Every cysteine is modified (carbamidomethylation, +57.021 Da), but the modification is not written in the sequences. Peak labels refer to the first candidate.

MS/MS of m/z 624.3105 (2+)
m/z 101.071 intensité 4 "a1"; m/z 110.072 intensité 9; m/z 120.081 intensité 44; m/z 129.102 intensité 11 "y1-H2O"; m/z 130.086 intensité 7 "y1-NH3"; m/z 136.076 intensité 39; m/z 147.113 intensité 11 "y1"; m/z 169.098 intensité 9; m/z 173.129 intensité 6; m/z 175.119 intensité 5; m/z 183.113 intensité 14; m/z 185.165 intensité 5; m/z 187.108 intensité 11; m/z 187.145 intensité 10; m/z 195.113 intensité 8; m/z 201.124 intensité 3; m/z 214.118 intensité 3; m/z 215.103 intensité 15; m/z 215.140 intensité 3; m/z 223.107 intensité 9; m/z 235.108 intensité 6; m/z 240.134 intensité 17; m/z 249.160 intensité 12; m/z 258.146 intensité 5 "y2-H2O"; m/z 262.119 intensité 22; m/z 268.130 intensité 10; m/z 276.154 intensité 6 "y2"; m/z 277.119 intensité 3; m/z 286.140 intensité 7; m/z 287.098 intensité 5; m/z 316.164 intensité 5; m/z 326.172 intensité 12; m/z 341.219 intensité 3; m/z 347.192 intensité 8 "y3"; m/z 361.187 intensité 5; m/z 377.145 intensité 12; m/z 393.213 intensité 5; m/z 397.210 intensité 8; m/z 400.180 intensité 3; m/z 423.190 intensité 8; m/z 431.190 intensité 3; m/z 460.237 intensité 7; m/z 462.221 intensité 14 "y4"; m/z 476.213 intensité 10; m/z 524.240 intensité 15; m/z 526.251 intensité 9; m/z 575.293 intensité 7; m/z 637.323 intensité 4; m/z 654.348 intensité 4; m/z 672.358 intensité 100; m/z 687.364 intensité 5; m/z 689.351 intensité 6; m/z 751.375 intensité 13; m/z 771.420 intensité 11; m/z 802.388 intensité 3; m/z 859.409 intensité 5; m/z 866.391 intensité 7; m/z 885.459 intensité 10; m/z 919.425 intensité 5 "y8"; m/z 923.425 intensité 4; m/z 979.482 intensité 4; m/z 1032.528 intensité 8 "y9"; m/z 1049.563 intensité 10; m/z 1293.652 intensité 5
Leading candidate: QSLENLTDAEK, very likely
Molecular formula: C51H86N14O22 | Calculated mass: 1246.6041 Da | Precursor error: +1.9 ppm | Bonds covered: 6 of 10 | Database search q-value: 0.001 | Organism: Sordaria macrospora | Residues the ladder does not order: Q1-S2, E4-T7

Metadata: The sample was taken from Sordaria macrospora. Protease for the digest: trypsin. The measurements were made on Q Exactive HF. Note that fragments of known charge are reported as if singly charged.